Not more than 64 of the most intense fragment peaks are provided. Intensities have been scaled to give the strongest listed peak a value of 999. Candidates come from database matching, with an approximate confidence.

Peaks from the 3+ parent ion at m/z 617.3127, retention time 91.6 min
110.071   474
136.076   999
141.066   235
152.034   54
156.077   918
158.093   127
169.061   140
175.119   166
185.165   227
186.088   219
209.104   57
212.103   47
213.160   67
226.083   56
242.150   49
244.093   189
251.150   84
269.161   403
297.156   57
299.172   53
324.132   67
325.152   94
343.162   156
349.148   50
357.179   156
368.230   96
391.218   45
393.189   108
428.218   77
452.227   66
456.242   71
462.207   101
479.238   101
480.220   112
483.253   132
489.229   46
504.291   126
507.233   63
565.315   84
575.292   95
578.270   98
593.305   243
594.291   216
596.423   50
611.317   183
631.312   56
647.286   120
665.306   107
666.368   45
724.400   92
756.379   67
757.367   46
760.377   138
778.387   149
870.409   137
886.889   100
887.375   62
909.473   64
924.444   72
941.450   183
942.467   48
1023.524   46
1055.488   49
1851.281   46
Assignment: ANPSHASLYNALQDVLH
How sure: near certain, 99%
Modified residues: none | Chemical formula: C81H124N24O26 | Calculated mass: 1848.9119 Da | Precursor error: +2.4 ppm | Explained intensity: 76% | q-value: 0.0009 | Stretches of unproven order: A1-N2, P3-H5
Peak annotations:
| m/z | ion |
|---|---|
| 156.077 | y1 |
| 269.161 | y2 |
| 368.230 | y3 |
| 483.253 | y4 |
| 611.317 | y5 |
| 724.400 | y6 |
| 909.473 | y8 |
| 186.088 | b2 |
| 507.233 | b5 |
| 578.270 | b6 |
| 665.306 | b7 |
| 778.387 | b8 |
| 941.450 | b9 |
| 1055.488 | b10 |
| 251.150 | y2-H2O |
| 594.291 | y5-NH3 |
| 297.156 | y5-H2O(2+) |
| 169.061 | b2-NH3 |
| 647.286 | b7-H2O |
| 760.377 | b8-H2O |
| 158.093 | a2 |
| 479.238 | a5 |
| 185.165 | int VL-CO |
| 209.104 | int HA |
| 212.103 | int NP |
| 213.160 | int VL |
| 242.150 | int LQ |
| 244.093 | int QD |
| 299.172 | int NAL |
| 343.162 | int QDV |
| 357.179 | int LQD |
| 393.189 | int PSHA |
| 428.218 | int ALQD |
| 480.220 | int PSHAS |
| 593.305 | int PSHASL |
| 110.071 | immonium H |
| 136.076 | immonium Y |

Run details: Sample species: Haloferax volcanii. Experimental condition: material: cytoplasmic extract, nickel affinity eluate; extract: His6-tag co-affinity isolation, tryptic digest. Cleaved with trypsin. Setup: LTQ Orbitrap Velos, HCD.